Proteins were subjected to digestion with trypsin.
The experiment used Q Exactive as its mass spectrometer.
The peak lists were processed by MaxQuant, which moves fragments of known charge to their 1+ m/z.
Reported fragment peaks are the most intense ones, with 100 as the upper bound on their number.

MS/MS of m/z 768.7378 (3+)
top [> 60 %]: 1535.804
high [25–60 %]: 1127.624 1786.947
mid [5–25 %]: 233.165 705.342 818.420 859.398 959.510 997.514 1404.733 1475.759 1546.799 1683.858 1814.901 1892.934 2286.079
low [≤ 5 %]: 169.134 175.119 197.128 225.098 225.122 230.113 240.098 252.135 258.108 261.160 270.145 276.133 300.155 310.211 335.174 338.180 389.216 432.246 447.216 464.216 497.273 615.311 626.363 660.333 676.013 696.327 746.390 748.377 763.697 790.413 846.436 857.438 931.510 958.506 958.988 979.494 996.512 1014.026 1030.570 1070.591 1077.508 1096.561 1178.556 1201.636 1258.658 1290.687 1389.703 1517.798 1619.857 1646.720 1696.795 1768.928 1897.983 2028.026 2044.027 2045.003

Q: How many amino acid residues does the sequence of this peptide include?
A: Its length is 20 residues.

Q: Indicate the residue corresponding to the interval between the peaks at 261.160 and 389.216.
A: The observed gap, 128.056, agrees with the residue mass of glutamine (Q), 128.059.

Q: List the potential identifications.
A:
1. LFQEPATINYPFEKGPLSPR (confidence 0.99)

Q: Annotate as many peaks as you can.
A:
- 1786.947: y16+
- 1127.624: y10+
- 1404.733: y12+
- 997.514: b9-NH3+
- 1814.901: b16-H2O+
- 233.165: a2+
- 1290.687: y11+
- 2044.027: y18+
- 261.160: b2+
- 1517.798: y13+
- 389.216: b3+
- 996.512: b9-H2O+
- 626.363: y6+
- 1897.983: y17-H2O+
- 270.145: internal-PAT
- 958.506: y17++
- 1030.570: y9+
- 660.333: internal-PATINY
- 1768.928: y16-H2O+
- 175.119: y1+
- 1014.026: y18-NH3++
- 252.135: internal-PAT-H2O
- 497.273: internal-PATIN
- 615.311: b5+